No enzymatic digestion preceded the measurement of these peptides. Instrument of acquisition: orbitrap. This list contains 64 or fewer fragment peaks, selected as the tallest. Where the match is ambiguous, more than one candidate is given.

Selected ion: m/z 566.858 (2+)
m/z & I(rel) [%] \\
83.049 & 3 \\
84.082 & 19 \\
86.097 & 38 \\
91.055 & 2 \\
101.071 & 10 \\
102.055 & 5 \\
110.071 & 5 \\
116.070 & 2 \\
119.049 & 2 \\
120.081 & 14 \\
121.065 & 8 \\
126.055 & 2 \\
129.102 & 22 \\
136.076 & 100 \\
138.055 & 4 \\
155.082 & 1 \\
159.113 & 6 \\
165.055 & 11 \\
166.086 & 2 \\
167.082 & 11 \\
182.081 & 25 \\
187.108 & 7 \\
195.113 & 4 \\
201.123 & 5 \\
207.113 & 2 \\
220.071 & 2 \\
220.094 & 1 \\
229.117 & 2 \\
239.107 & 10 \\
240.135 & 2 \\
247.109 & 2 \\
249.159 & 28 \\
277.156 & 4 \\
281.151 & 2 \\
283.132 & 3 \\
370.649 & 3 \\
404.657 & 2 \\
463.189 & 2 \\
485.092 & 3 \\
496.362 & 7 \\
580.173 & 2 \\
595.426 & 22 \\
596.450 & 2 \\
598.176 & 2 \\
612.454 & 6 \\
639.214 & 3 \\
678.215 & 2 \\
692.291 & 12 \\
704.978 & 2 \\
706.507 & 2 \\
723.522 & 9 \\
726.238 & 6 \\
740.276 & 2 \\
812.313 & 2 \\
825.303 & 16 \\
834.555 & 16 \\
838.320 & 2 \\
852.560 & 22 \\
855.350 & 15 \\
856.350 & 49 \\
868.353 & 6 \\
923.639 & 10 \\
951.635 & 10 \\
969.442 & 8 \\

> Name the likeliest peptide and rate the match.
{"RLIIVKEVY": 0.98}

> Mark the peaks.
84.08 = imm K-NH3; 86.10 = imm L/I; 102.06 = imm E; 136.08 = imm Y; 182.08 = y1; 201.12 = internal EV-CO; 229.12 = internal EV; 281.15 = y2; 496.36 = b4; 595.43 = b5; 706.51 = b6-NH3; 723.52 = b6; 834.56 = b7-H2O; 852.56 = b7; 923.64 = a8; 951.64 = b8